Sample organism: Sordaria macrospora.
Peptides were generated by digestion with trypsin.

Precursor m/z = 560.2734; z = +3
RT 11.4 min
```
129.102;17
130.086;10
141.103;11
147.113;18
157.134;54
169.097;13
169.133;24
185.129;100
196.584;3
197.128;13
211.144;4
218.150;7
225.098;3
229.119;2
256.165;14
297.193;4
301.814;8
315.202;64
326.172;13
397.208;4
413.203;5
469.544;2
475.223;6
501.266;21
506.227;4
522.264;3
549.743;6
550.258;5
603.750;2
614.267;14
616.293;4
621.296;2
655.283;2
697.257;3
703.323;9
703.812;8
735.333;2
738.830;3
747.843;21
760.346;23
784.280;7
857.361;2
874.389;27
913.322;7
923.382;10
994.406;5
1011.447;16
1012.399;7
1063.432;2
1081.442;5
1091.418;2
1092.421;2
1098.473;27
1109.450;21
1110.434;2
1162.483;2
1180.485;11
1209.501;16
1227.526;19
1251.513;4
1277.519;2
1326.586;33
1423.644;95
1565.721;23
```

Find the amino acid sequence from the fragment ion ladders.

The precursor appears at m/z 560.2734 with charge 3+; its neutral mass is 1677.798 Da.

Stepping through the y ions from the C-terminus, beginning from water plus a proton (19.018):
y1 147.113: +128.095 = K
y2 218.150: +71.037 = A
y3 315.202: +97.052 = P
y(n) 501.266: +186.064 = a gap that may be W, or A + D, or E + G (this step gives no order)
y(n) 616.293: +115.027 = maybe D
y(n) 703.323: +87.030 = S
y(n) 760.346: +57.023 = G
y(n) 874.389: +114.043 = N
y(n) 1011.447: +137.058 = H
y(n) 1098.473: +87.026 = S
y(n) 1227.526: +129.053 = E
y(n) 1326.586: +99.060 = V
y(n) 1423.644: +97.058 = P
y(n) 1565.721: +142.077 = maybe A + A
From: last y ion; to: whole peptide (MH+); difference: 113.08 = L/I

Here is the b series, read from the N-terminus and starting from a proton (1.007):
b2 185.129: +184.122 = a gap that may be A + L/I (this step gives no order)
b3 256.165: +71.036 = A

Between the cleavages of b 185.129 and y 1565.721, by the precursor mass: 71.04 = A

Partial sequence: LAAPVESHNGS{115.027}{186.064}PAK. Read L as L or I.

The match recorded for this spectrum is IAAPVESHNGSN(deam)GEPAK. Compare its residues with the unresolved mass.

115.027: N(deam), 115.027 by calculation
186.064: GE, 186.064 by calculation
Its calculated mass is 1677.796 Da, and the precursor gives 1677.798.

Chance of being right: 99%
Assignments:
  129.102 y1-18
  130.086 y1-17
  141.103 internal AP-28
  147.113 y1
  157.134 a2
  169.097 internal AP
  169.133 internal PV-28
  185.129 b2
  197.128 internal PV
  218.150 y2
  225.098 internal SH
  229.119 internal VE
  256.165 b3
  297.193 y3-18
  315.202 y3
  326.172 internal PVE
  397.208 internal APVE
  413.203 internal PVES
  501.266 y5
  506.227 y10(2+)
  549.743 y11(2+)
  550.258 internal PVESH
  614.267 y12(2+)
  616.293 y6
  655.283 y13-17(2+)
  703.323 y7
  703.812 y14-17(2+)
  747.843 y15(2+)
  760.346 y8
  857.361 y9-17
  874.389 y9
  1011.447 y10
  1098.473 y11
  1209.501 y12-18
  1227.526 y12
  1326.586 y13
  1423.644 y14
  1565.721 y16